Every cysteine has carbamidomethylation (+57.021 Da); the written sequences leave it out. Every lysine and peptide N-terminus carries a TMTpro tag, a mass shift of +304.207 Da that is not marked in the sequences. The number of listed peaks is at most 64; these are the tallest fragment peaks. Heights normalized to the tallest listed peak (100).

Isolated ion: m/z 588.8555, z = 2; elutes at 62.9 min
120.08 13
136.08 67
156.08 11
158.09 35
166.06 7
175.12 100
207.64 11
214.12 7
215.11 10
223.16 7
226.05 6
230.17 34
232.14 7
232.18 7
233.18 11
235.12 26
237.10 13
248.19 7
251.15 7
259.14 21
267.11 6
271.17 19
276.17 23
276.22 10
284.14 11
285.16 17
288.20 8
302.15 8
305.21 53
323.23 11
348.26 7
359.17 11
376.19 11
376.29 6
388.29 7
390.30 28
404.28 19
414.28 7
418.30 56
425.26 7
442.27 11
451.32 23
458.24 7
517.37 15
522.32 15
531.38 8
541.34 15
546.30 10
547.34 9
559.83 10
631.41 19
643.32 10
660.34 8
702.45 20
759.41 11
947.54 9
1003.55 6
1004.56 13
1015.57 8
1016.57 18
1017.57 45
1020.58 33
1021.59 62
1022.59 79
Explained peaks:
y1	175.12
b1	418.30
cleaved tag	305.21
y1-NH3	158.09
a1	390.30
b4	702.45
b3	631.41
int(VNA)	285.16
b2	517.37
y8	759.41
y4-NH3	359.17
y4	376.19
y2-NH3	215.11
y7-NH3	643.32
y6	546.30
y3-NH3	302.15
y7	660.34
y2	232.14
y5-NH3	458.24
Sequence: LVNAVGSGR, probability 99%
Modified residues: only the fixed ones | Elemental formula: C44[13C]7H90N14[15N]2O15 | Calculated mass: 1175.6947 Da | Precursor error: +1.5 ppm | Bonds covered: 7 of 8 | Protein's organism: Rattus norvegicus | Order not fixed by the main ion series: G6-S7

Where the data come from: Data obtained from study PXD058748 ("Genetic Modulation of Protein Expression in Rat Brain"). Species sampled: Rattus norvegicus. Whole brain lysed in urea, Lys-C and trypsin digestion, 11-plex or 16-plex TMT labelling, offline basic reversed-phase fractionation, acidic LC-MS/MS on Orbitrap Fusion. Proteins were subjected to digestion with trypsin. Which instrument and fragmentation? Orbitrap Fusion and HCD.